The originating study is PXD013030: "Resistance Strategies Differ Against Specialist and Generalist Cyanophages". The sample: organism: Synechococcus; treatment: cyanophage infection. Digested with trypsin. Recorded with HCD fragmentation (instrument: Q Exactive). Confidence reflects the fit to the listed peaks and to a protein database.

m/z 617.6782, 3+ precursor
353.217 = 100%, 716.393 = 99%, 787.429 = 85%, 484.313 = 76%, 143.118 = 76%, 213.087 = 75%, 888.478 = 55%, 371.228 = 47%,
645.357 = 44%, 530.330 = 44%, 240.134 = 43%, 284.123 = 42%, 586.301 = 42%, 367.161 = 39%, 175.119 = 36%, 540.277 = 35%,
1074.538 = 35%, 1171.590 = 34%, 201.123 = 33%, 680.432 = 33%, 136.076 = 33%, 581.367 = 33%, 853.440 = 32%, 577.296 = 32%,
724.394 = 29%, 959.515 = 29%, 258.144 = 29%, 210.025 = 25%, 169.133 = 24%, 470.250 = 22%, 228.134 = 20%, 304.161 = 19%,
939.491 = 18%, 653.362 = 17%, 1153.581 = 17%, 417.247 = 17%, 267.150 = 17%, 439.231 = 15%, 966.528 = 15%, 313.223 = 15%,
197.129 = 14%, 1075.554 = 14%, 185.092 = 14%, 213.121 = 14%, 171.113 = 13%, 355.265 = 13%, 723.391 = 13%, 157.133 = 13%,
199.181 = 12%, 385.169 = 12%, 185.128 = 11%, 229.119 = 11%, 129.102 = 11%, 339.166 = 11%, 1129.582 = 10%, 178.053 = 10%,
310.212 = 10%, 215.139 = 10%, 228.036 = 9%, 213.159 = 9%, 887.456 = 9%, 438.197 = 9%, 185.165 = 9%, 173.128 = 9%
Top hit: [+57.0215]-LSILPVPDATAADLLER
Estimated probability: 90%
Runners-up: none
Formula: C82H139N21O27 | Theoretical neutral mass: 1850.0149 Da | Error: -1.2 ppm | Share of listed intensity explained: 71% | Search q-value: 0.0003
Interpreted peaks: 353.22 b3-H2O, 716.39 y6, 787.43 y7, 484.31 b4, 143.12 a1, 213.09 int(PD), 888.48 y8, 371.23 b3, 645.36 y5, 530.33 y4, 240.13 b2-H2O, 284.12 int(PDA), 586.30 y11++, 175.12 y1, 1074.54 y10, 1171.59 y11, 201.12 int(SI), 680.43 b6, 581.37 b5, 577.30 y11-H2O++, 959.52 y9, 258.14 b2, 169.13 int(PV-CO), 304.16 y2, 1153.58 y11-H2O, 417.25 y3, 197.13 int(PV), 185.09 int(PD-CO), 171.11 b1, 385.17 int(PDAT), 229.12 int(DL), 310.21 int(LPV), 173.13 int(SI-CO)